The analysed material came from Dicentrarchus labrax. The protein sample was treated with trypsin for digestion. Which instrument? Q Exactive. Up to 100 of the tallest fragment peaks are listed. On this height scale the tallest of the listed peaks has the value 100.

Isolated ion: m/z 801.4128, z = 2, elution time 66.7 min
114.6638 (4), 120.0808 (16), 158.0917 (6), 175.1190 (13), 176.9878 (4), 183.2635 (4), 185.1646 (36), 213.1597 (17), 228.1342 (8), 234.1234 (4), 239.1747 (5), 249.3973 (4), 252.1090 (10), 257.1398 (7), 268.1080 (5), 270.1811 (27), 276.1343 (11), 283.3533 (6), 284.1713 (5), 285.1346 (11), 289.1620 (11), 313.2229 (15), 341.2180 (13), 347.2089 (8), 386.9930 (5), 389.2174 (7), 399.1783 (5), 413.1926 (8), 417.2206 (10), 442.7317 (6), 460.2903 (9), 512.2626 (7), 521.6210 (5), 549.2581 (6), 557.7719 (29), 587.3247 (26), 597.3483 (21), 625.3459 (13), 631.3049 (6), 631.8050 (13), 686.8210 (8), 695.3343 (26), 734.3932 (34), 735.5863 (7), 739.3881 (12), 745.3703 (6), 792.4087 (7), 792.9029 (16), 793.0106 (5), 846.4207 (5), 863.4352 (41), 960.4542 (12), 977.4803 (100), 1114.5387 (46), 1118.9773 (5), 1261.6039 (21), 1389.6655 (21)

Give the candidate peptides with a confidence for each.
LVGAFHNEFGLQNR
Confidence: 0.99

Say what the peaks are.
977.4803 y8
1114.5387 y9
863.4352 y7
185.1646 a2
734.3932 y6
557.7719 y9++
270.1811 b3
587.3247 y5
695.3343 y12++
597.3483 a6
1389.6655 y12
1261.6039 y10
213.1597 b2
792.9029 parent-NH3++
120.0808 imm F
313.2229 a4
341.2180 b4
175.1190 y1
625.3459 b6
739.3881 b7
960.4542 y8-NH3
285.1346 internal FH
289.1620 y2
276.1343 internal GAF
417.2206 y3
252.1090 internal HN
228.1342 internal VGA
686.8210 y12-NH3++
413.1926 internal GAFH
792.4087 parent-H2O++
257.1398 internal FH-CO
631.3049 y10++
549.2581 y9-NH3++
158.0917 y1-NH3
399.1783 internal FHN

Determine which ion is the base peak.
Ion y8 is the peak at m/z 977.4803: the last 8 residues (NEFGLQNR), charge 1+.

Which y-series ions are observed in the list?
y1, y2, y3, y5, y6, y7, y8, y9, y10 and y12.